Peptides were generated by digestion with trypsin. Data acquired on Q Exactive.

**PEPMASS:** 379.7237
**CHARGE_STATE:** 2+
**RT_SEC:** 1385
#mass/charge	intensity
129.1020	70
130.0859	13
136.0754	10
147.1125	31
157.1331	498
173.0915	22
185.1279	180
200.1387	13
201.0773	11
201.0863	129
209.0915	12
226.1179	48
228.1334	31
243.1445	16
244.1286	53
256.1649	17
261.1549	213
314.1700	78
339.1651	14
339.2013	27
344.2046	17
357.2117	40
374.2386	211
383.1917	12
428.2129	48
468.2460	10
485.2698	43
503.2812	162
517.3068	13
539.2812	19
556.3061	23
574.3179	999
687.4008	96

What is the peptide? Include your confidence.
ALAELNK
Reliability: 90%
Could also be: ALAEINK (5%)
I/L variants: identical fragment masses.

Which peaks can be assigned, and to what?
129.10 -> y1-H2O, 130.09 -> y1-NH3, 147.11 -> y1, 157.13 -> a2, 173.09 -> int(AE-CO), 185.13 -> b2, 200.14 -> int(LN-CO), 201.09 -> int(AE), 228.13 -> int(LN), 243.14 -> y2-H2O, 244.13 -> y2-NH3, 256.16 -> b3, 261.15 -> y2, 314.17 -> int(LAE), 344.20 -> y6^2+, 357.21 -> y3-NH3, 374.24 -> y3, 428.21 -> int(AELN), 485.27 -> y4-H2O, 503.28 -> y4, 556.31 -> y5-H2O, 574.32 -> y5, 687.40 -> y6